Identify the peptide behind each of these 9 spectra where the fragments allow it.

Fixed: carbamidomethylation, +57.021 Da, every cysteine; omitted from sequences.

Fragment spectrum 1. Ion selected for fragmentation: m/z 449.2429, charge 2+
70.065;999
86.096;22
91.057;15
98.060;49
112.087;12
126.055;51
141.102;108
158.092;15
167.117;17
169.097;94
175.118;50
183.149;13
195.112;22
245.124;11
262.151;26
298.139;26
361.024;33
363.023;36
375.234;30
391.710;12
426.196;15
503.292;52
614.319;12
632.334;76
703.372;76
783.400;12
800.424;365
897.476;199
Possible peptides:
1) PPAEQLSR	0.99
Monoisotopic mass: 896.4716 Da
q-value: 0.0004
Order not fixed by the main ion series: none
Ions assigned: 70.065 is imm(P), 86.096 is imm(L/I), 112.087 is imm(R-NH3), 141.102 is int. PA-CO, 158.092 is y1-NH3, 167.117 is a2, 169.097 is int. PA, 175.118 is y1, 195.112 is b2, 245.124 is y2-NH3, 262.151 is y2, 298.139 is int. PAE, 375.234 is y3, 391.710 is y7-H2O++, 426.196 is int. PAEQ, 503.292 is y4, 614.319 is y5-H2O, 632.334 is y5, 703.372 is y6, 783.400 is y7-NH3, 800.424 is y7, 897.476 is parent

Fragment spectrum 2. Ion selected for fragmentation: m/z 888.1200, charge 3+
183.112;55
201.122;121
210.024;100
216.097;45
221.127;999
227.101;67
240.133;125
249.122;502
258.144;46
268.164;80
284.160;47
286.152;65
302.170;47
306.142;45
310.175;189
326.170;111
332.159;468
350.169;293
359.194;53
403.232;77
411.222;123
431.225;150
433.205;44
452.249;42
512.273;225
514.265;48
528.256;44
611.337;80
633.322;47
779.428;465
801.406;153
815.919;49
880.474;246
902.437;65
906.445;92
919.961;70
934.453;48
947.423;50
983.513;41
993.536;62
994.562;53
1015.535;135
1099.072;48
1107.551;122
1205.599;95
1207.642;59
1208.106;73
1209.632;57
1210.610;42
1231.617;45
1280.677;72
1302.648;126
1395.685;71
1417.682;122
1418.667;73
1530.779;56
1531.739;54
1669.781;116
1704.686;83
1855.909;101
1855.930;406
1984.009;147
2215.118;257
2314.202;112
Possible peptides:
1) TFTVTEKPEVIDASELTPAVTTYK, carrying a sodium ion in place of a proton (+21.982 Da) at an undetermined site	0.90
Taxon: Streptococcus sp.
Ions assigned: 183.112 is int. TV-H2O, 201.122 is int. TV, 221.127 is a2, 227.101 is int. PE, 240.133 is int. EK-H2O, 249.122 is b2, 258.144 is int. EK, 268.164 is int. PAV, 284.160 is int. TVT-H2O, 302.170 is int. TVT, 310.175 is y2, 326.170 is int. PEV, 332.159 is b3-H2O, 350.169 is b3, 359.194 is int. TEK, 411.222 is y3, 431.225 is b4-H2O, 512.273 is y4, 611.337 is y5, 633.322 is int. PAVTTY, 779.428 is y7, 880.474 is y8, 919.961 is y17-NH3++, 983.513 is y18-H2O++, 1107.551 is y20++, 1231.617 is y11, 1302.648 is y12, 1417.682 is y13, 1530.779 is y14, 1669.781 is b15, 1855.930 is y17, 1984.009 is y18

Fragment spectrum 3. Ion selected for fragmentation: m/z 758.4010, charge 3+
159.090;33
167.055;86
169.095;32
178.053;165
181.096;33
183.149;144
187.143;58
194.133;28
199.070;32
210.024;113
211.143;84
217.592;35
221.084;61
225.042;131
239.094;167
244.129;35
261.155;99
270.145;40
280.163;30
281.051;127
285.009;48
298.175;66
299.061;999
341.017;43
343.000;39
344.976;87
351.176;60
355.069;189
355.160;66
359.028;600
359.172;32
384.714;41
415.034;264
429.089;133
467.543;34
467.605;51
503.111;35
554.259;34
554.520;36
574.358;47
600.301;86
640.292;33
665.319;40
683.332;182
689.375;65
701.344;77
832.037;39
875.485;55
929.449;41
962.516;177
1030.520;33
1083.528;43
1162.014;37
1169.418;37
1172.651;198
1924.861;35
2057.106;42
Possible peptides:
1) PTSSINTIDTAPLSSVDSLINK	0.90
Monoisotopic mass: 2272.1798 Da
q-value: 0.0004
Taxon: Mus musculus
Order not fixed by the main ion series: P1-N6, I8-D9, P12-L13, S15-V16, S18-I20, N21-K22
Ions assigned: 181.096 is b2-H2O, 244.129 is y2-NH3, 261.155 is y2, 270.145 is int. TAP, 298.175 is int. PLS, 355.160 is b4-H2O, 574.358 is y5, 600.301 is b6, 683.332 is b7-H2O, 689.375 is y6, 701.344 is b7, 875.485 is y8, 929.449 is b9, 962.516 is y9, 1030.520 is b10, 1083.528 is b11-H2O, 1172.651 is y11, 2057.106 is y20-H2O

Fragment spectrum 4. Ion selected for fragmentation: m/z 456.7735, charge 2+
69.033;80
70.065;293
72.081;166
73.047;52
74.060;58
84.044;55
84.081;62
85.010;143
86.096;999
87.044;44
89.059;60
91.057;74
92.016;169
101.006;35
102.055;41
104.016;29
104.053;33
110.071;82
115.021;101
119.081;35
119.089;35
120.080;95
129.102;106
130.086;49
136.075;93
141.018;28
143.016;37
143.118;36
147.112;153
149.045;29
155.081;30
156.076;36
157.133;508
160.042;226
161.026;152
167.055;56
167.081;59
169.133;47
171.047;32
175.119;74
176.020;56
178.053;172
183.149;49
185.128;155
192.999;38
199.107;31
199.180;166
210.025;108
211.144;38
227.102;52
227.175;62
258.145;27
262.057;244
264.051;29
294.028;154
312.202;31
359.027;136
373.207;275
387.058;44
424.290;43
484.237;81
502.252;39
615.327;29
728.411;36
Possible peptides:
1) AIIIEPEK	0.98
Monoisotopic mass: 911.5328 Da
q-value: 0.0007
Order not fixed by the main ion series: A1-I2, P6-E7
Ions assigned: 70.065 is imm(P), 84.044 is imm(E-H2O), 84.081 is imm(K-NH3), 86.096 is imm(L/I), 102.055 is imm(E), 129.102 is y1-H2O, 130.086 is y1-NH3, 147.112 is y1, 157.133 is a2, 185.128 is b2, 199.107 is int. EP-CO, 199.180 is int. II-CO, 227.102 is int. EP, 227.175 is int. II, 258.145 is y2-H2O, 373.207 is y3, 484.237 is y4-H2O, 502.252 is y4, 615.327 is y5, 728.411 is y6

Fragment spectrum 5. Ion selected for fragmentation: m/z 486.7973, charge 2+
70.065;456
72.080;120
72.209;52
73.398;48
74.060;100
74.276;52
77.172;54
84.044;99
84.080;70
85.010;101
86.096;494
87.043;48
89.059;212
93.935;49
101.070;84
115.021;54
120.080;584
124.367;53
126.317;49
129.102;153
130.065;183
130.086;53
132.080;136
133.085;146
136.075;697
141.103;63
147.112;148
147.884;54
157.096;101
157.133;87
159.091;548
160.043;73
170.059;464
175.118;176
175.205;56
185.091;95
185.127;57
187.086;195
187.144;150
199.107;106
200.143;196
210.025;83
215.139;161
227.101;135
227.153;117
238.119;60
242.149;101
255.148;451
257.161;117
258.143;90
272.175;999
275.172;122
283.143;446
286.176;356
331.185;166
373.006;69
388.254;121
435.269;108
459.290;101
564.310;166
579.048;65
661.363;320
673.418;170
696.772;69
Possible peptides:
1) WITLALQK	0.90
Monoisotopic mass: 971.5804 Da
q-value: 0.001
Taxon: Mus musculus
Order not fixed by the main ion series: W1-I2, T3-L4
Ions assigned: 74.060 is imm(T), 84.044 is imm(Q-NH3), 84.080 is imm(K-NH3), 86.096 is imm(L/I), 101.070 is imm(Q), 129.102 is y1-H2O, 130.086 is y1-NH3, 147.112 is y1, 159.091 is imm(W), 257.161 is y2-H2O, 258.143 is y2-NH3, 272.175 is a2, 275.172 is y2, 286.176 is int. TLA, 388.254 is y3, 459.290 is y4, 673.418 is y6

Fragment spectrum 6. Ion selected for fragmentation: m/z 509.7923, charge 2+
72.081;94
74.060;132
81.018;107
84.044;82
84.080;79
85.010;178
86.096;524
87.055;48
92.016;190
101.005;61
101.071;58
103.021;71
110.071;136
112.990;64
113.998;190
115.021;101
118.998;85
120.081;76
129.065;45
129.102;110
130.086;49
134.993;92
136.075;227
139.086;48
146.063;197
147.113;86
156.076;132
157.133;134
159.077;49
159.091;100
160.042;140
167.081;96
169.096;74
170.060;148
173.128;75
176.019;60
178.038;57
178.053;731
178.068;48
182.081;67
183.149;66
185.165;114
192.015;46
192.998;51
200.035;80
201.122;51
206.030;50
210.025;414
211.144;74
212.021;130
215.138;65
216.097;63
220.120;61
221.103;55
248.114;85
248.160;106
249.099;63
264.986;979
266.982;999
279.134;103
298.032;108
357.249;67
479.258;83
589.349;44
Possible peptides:
1) TNTLLLDTK	0.40
Ions assigned: 74.060 is a1, 84.080 is imm(K-NH3), 86.096 is imm(L/I), 87.055 is imm(N), 129.102 is y1-H2O, 130.086 is y1-NH3, 147.113 is y1, 216.097 is b2, 248.160 is y2, 589.349 is y5

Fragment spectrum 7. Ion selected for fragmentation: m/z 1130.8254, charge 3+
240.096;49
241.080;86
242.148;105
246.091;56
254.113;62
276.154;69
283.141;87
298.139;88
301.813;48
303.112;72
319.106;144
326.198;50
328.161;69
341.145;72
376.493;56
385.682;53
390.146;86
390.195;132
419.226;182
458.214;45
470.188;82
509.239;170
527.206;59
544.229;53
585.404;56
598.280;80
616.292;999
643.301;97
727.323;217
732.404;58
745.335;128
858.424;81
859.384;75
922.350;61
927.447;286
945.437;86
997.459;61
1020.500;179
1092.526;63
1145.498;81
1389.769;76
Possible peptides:
1) DTVNNVDTSSSDFTMLQEMEEASLEPENEK picked at isotope +1	0.90
Monoisotopic mass: 3388.4446 Da
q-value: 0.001
Taxon: Mus musculus
Order not fixed by the main ion series: D1-N5, D7-T8, S9-A22, P26-E27, E29-K30
Ions assigned: 242.148 is int. LQ, 276.154 is y2, 298.139 is b3-H2O, 328.161 is int. VNN, 341.145 is int. PEN, 390.195 is y3, 470.188 is int. EPEN, 527.206 is b5-NH3, 544.229 is b5, 598.280 is y5-H2O, 616.292 is y5, 643.301 is b6, 727.323 is y6-H2O, 745.335 is y6, 858.424 is y7, 859.384 is b8, 927.447 is y8-H2O, 945.437 is y8

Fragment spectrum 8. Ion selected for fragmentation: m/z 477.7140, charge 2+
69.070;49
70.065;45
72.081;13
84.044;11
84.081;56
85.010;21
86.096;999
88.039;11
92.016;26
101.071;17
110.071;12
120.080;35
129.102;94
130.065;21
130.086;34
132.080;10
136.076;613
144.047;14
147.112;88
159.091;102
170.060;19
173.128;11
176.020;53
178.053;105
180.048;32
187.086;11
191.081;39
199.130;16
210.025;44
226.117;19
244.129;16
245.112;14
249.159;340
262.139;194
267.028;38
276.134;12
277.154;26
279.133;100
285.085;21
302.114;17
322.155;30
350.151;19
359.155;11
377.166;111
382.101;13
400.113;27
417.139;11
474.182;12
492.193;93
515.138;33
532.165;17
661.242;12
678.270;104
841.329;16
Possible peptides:
1) IYWDDDK	0.99
Monoisotopic mass: 953.4131 Da
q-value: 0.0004
Order not fixed by the main ion series: none
Ions assigned: 84.081 is imm(K-NH3), 86.096 is imm(L/I), 88.039 is imm(D), 129.102 is y1-H2O, 130.086 is y1-NH3, 136.076 is imm(Y), 147.112 is y1, 159.091 is imm(W), 244.129 is y2-H2O, 245.112 is y2-NH3, 249.159 is a2, 262.139 is y2, 277.154 is b2, 302.114 is int. WD, 322.155 is int. YW-CO, 350.151 is int. YW, 359.155 is y3-H2O, 377.166 is y3, 417.139 is int. WDD, 474.182 is y4-H2O, 492.193 is y4, 532.165 is int. WDDD, 661.242 is y5-NH3, 678.270 is y5, 841.329 is y6

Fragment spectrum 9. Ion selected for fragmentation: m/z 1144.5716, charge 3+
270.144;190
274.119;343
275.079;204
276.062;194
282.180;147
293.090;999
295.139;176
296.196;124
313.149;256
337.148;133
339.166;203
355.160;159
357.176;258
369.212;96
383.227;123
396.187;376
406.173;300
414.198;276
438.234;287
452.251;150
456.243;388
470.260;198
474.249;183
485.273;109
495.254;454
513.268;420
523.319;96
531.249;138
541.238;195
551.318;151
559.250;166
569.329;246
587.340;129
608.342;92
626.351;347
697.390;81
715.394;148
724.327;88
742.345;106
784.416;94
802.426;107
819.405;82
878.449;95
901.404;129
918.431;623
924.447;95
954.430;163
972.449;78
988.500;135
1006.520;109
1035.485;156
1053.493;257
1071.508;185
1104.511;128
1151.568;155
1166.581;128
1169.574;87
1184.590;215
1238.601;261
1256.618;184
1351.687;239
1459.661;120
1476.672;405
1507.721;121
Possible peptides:
1) TVSSVLQSGFYSLSSLVTVPSSTWPSQTVICN	0.90
Monoisotopic mass: 3430.6966 Da
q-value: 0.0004
Order not fixed by the main ion series: T1-V5, G9-F10, L13-V19, P20-T23, P25-V29, C31-N32
Ions assigned: 270.144 is b3-H2O, 274.119 is int. IC, 275.079 is y2-H2O, 276.062 is y2-NH3, 293.090 is y2, 295.139 is int. PSQ-H2O, 313.149 is int. PSQ, 357.176 is b4-H2O, 406.173 is y3, 414.198 is int. PSQT, 456.243 is b5-H2O, 474.249 is b5, 513.268 is int. PSQTV, 559.250 is int. PSSTW, 569.329 is b6-H2O, 587.340 is b6, 626.351 is int. PSQTVI, 697.390 is b7-H2O, 715.394 is b7, 784.416 is b8-H2O, 802.426 is b8, 901.404 is y8-NH3, 918.431 is y8, 988.500 is b10-H2O, 1006.520 is b10, 1104.511 is y9, 1151.568 is b11-H2O, 1169.574 is b11, 1238.601 is b12-H2O, 1256.618 is b12, 1351.687 is b13-H2O, 1459.661 is y13-NH3, 1476.672 is y13

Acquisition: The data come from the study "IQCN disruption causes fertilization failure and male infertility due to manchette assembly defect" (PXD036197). Source species: Mus musculus. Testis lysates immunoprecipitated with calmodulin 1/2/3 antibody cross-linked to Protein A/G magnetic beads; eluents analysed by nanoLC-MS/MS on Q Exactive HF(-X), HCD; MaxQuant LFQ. The proteins had been digested by trypsin. Acquisition was done on Q Exactive HF. These are deconvoluted peaks, so an ion of higher charge, the precursor included, can appear at its 1+ m/z.